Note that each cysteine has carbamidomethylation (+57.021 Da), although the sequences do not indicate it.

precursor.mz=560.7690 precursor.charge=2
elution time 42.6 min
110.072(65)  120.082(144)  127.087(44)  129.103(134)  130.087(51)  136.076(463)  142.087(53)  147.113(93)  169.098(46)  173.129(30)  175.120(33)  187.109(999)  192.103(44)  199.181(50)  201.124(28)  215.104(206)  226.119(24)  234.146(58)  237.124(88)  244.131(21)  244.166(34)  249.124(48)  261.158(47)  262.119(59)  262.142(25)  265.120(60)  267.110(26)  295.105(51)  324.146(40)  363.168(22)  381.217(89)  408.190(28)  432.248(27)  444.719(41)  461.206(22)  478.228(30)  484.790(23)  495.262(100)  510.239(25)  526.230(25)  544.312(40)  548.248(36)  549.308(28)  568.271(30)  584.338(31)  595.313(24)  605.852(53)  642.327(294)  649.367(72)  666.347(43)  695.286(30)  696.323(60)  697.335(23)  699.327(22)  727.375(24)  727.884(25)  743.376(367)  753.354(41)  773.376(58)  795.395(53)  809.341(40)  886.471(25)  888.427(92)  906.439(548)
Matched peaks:
mz,ion
147.113,y1
234.146,y2
381.217,y3
495.262,y4
642.327,y5
743.376,y6
906.439,y7
215.104,b2
129.103,y1-H2O
130.087,y1-NH3
478.228,y4-NH3
888.427,y7-H2O
444.719,y7-H2O++
461.206,b4-H2O
187.109,a2
237.124,int(YT-CO)
249.124,int(TF)
262.119,int(FN)
265.120,int(YT)
363.168,int(TFN)
510.239,int(TFNF)
526.230,int(YTFN)
120.082,imm F
136.076,imm Y
Leading candidate: DVYTFNFSK
Probability correct: 0.99
Alternative assignments: nothing close
Theoretical neutral mass: 1119.5237 Da; Mass error: -0.2 ppm; Intensity explained: 73%; Precursor neutral mass: 1119.523 Da

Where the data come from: The sample derives from Homo sapiens. Which fragmentation method? HCD.